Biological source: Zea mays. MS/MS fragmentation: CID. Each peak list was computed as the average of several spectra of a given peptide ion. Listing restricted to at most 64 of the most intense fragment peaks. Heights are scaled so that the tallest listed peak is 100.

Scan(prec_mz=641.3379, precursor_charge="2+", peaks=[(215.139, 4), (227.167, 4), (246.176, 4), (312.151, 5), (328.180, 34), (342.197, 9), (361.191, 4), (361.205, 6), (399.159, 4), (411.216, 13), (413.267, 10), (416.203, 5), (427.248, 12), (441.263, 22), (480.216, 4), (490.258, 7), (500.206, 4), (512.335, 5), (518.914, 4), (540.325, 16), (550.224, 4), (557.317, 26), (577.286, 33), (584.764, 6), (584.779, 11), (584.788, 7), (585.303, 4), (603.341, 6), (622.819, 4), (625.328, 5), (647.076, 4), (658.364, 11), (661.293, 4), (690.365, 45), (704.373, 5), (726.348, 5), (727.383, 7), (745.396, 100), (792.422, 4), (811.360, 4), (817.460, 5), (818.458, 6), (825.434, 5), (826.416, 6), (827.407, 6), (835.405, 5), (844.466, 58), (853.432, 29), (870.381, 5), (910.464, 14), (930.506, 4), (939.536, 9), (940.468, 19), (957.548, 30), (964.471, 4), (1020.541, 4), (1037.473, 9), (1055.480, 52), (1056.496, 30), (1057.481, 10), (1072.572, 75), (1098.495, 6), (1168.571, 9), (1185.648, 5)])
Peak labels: 361.205 y3+ | 490.258 y4+ | 577.286 y5+ | 690.365 y6+ | 853.432 y7+ | 940.468 y8+ | 1055.480 y9+ | 1168.571 y10+ | 584.788 y10++ | 227.167 b2+ | 342.197 b3+ | 792.422 b7+ | 1020.541 b9+ | 835.405 y7-H2O+ | 1037.473 y9-H2O+ | 411.216 b4-H2O+ | 1056.496 y9+ M+1
Potential peptides:
#1 LLDSYLSEVSR - confident
Modified residues: none
Calculated monoisotopic mass: 1280.6612 Da
Share of listed intensity explained: 33%
Order not shown by the fragments: S10-R11